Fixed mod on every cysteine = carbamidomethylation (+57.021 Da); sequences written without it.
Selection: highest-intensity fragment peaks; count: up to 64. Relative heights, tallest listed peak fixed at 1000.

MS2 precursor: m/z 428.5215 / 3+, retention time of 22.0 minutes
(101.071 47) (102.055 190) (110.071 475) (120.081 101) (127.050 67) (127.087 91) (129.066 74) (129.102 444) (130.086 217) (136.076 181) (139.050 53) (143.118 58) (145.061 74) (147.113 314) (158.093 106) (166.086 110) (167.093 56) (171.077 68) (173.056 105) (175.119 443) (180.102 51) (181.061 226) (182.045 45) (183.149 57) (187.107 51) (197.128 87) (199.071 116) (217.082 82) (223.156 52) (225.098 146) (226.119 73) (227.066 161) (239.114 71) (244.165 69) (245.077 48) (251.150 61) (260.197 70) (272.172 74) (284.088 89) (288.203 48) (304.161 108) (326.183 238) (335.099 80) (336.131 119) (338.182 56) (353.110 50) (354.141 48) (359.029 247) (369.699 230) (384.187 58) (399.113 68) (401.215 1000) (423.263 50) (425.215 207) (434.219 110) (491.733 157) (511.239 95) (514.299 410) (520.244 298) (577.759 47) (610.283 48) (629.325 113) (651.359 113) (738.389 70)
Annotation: [(175.12, "y1"), (304.16, "y2"), (401.22, "y3"), (514.30, "y4"), (651.36, "y5"), (326.18, "y5++"), (738.39, "y6"), (369.70, "y6++"), (434.22, "y7++"), (491.73, "y8++"), (520.24, "y9++"), (577.76, "y10++"), (245.08, "b2"), (158.09, "y1-NH3"), (384.19, "y3-NH3"), (425.22, "y7-H2O++"), (511.24, "y9-H2O++"), (227.07, "b2-H2O"), (284.09, "b3-H2O"), (399.11, "b4-H2O"), (102.06, "a1"), (217.08, "a2"), (145.06, "int. N[Deamidated]G-CO"), (173.06, "int. N[Deamidated]G"), (223.16, "int. HL-CO"), (225.10, "int. SH"), (251.15, "int. HL"), (336.13, "int. ESH-H2O"), (338.18, "int. SHL"), (354.14, "int. ESH"), (110.07, "imm H")]
Sequence: EN[Deamidated]GDESHLPER 99%
Molecular formula: C51H78N16O23; Calculated mass: 1282.5426 Da; Mass error: +0.1 ppm; Matched intensity: 61%; Bond coverage: 10 of 10; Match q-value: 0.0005; Source protein: Secretogranin-2 (SCG2, P13521); Residues: 92-102; Organism: Homo sapiens

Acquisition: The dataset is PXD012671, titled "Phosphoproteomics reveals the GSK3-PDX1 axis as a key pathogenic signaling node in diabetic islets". Organisms in this study: Homo sapiens and Mus musculus. Sample conditions: material: pancreatic islets. enzyme=trypsin. Data were collected with HCD fragmentation on Q Exactive.